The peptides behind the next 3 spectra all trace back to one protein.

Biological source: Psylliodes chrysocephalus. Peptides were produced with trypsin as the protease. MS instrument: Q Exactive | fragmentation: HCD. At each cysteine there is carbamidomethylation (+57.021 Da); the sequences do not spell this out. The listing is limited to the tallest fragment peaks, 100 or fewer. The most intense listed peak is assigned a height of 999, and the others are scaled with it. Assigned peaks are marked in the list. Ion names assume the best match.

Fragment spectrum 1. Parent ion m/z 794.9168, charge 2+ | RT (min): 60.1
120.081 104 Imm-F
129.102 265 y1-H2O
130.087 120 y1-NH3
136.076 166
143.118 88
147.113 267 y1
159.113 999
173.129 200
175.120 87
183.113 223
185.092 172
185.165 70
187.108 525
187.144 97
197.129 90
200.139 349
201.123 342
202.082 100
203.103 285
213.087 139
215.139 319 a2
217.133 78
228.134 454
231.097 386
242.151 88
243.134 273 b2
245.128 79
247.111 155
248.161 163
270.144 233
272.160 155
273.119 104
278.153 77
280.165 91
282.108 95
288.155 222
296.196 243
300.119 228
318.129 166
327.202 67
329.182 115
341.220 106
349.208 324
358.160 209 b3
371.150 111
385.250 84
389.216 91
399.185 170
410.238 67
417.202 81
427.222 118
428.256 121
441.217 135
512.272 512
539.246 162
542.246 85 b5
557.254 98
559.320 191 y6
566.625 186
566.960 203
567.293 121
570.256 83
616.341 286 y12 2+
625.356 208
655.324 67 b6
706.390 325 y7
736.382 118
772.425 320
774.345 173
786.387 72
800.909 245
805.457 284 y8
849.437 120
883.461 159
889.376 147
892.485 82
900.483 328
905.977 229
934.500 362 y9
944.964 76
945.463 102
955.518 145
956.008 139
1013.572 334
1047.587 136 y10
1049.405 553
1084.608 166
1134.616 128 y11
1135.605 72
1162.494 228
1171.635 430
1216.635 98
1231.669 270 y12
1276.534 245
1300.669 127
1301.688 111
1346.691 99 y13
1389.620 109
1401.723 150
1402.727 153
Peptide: LEDPSLEVFGNAGLK
Conf.: 99%
Likely interfering peptide: SVTESALQFIYTTK [z=2] - 187.108 = b2, 248.161 = y2, 288.155 = b3, 349.208 = y3, 512.272 = y4, 625.356 = y5, 772.425 = y6, 900.483 = y7, 1013.572 = y8, 1084.608 = y9, 1171.635 = y10, 1401.723 = y12

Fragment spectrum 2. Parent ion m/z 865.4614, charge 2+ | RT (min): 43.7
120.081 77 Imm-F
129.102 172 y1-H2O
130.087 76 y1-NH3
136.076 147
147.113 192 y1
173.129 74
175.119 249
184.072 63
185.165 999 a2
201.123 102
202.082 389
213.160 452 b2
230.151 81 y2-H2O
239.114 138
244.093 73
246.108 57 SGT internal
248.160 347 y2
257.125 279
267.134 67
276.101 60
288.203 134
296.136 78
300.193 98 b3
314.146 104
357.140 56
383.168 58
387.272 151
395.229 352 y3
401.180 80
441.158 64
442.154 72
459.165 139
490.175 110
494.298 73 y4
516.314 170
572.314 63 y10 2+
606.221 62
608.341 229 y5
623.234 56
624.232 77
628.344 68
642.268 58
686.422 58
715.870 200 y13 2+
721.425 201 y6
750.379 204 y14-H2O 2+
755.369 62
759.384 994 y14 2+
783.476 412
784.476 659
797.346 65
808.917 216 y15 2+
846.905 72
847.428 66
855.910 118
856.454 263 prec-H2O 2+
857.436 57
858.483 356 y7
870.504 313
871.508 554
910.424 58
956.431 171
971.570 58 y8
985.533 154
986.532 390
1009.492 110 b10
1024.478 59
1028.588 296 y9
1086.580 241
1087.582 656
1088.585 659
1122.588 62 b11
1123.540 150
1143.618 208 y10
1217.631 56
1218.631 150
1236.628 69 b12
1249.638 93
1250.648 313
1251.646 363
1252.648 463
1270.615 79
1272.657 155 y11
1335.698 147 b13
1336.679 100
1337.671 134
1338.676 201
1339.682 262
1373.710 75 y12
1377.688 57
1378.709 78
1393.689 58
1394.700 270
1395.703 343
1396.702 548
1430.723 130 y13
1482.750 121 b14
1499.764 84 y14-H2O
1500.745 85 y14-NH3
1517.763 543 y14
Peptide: IVSGTEDGLHLNVFTK
Conf.: 99%

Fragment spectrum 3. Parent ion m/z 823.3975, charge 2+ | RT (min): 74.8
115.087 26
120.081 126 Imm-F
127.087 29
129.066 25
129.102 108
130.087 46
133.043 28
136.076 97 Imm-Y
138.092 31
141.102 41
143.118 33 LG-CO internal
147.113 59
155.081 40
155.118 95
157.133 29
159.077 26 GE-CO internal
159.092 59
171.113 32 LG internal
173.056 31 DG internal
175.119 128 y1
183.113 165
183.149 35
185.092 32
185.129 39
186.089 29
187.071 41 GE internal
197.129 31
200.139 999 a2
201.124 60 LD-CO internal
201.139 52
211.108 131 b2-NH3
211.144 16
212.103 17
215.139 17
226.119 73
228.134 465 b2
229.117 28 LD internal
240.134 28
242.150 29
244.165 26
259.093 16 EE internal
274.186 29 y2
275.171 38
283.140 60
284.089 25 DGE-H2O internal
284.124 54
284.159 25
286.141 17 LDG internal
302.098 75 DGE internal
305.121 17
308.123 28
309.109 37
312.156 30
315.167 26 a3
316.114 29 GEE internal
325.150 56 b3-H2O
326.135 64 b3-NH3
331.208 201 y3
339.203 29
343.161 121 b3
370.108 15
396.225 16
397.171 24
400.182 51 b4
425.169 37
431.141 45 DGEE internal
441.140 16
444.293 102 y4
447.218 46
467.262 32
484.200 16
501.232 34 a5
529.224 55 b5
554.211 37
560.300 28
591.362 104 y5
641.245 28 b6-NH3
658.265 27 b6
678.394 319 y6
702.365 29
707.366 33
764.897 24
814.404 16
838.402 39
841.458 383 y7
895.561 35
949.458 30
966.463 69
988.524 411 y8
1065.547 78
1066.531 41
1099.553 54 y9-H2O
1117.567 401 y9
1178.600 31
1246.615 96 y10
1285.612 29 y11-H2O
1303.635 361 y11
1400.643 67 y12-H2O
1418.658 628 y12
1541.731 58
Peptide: NLDGEEFYSFLGVR
Conf.: 99%
Likely interfering peptide: LAGPQLVQMFIGDGAK [z=2] - 147.113 = y1, 185.129 = b2, 242.150 = b3, 275.171 = y3, 339.203 = b4, 447.218 = y5, 467.262 = b5, 560.300 = y6, 1065.547 = y10

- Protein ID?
  Carboxylic ester hydrolase (PSYICH_LOCUS9872, A0A9P0D123).

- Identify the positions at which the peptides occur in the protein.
  NLDGEEFYSFLGVR (20-33), IVSGTEDGLHLNVFTK (78-93), LEDPSLEVFGNAGLK (151-165).

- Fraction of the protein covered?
  Residues covered: 45; residues in the protein: 525; coverage: 9%.